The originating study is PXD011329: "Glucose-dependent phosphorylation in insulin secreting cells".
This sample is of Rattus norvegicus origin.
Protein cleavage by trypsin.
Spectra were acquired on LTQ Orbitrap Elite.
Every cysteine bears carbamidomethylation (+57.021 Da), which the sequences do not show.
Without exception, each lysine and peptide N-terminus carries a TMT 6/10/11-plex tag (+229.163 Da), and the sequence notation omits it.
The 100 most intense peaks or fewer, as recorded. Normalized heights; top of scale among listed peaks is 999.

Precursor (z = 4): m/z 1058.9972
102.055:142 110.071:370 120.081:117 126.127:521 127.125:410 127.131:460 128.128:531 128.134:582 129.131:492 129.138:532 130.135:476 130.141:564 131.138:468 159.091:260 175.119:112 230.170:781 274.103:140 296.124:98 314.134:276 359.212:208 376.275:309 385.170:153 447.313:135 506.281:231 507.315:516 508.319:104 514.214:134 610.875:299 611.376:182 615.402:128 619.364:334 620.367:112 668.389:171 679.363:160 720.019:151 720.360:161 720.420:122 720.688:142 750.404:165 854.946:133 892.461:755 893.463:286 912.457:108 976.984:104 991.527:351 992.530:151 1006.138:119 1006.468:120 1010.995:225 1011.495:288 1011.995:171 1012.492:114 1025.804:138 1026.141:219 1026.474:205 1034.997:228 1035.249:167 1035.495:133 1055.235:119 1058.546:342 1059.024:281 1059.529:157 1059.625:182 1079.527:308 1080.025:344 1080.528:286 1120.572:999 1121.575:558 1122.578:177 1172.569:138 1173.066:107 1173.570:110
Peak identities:
| m/z | ion |
|---|---|
| 376.275 | y1 |
| 507.315 | y2 |
| 679.363 | y4 |
| 750.404 | y5 |
| 610.875 | y7^2+ |
| 668.389 | y8^2+ |
| 854.946 | y11^2+ |
| 359.212 | b1 |
| 506.281 | b2 |
| 619.364 | b3 |
| 892.461 | b6 |
| 991.527 | b7 |
| 1120.572 | b8 |
| 1010.995 | y14-98^2+ |
| 1079.527 | y15-98^2+ |
| 1172.569 | y16-98^2+ |
| 274.103 | internal-TGD |
| 296.124 | internal-PTD-18 |
| 314.134 | internal-PTD |
| 385.170 | internal-PTDA |
| 514.214 | internal-PTDAE |
| 102.055 | Imm-E |
| 110.071 | Imm-H |
| 120.081 | Imm-F |
| 159.091 | Imm-W |
| 230.170 | tag ion |
| 126.127 | reporter |
| 127.125 | reporter |
| 127.131 | reporter |
| 128.128 | reporter |
| 128.134 | reporter |
| 129.131 | reporter |
| 129.138 | reporter |
| 130.135 | reporter |
| 130.141 | reporter |
| 131.138 | reporter |
| 508.319 | y2 isotope |
| 611.376 | y7^2+ isotope |
| 620.367 | b3 isotope |
| 893.463 | b6 isotope |
| 992.530 | b7 isotope |
| 1011.495 | y14-98^2+ isotope |
| 1011.995 | y14-98^2+ 2nd isotope |
| 1012.492 | y14-98^2+ 3rd isotope |
| 1080.025 | y15-98^2+ isotope |
| 1080.528 | y15-98^2+ 2nd isotope |
| 1121.575 | b8 isotope |
| 1122.578 | b8 2nd isotope |
| 1173.066 | y16-98^2+ isotope |
| 1173.570 | y16-98^2+ 2nd isotope |
First choice: EFITGDVEPTDAESAWHS(+79.97)ENEEDDKLAGDMK (95%)
Elemental formula: C170[13C]12H278N40[15N]3O68PS; Precursor error: +4.9 ppm; Intensity explained: 82%; Bonds covered: 13 of 30; Measured neutral mass: 4231.960 Da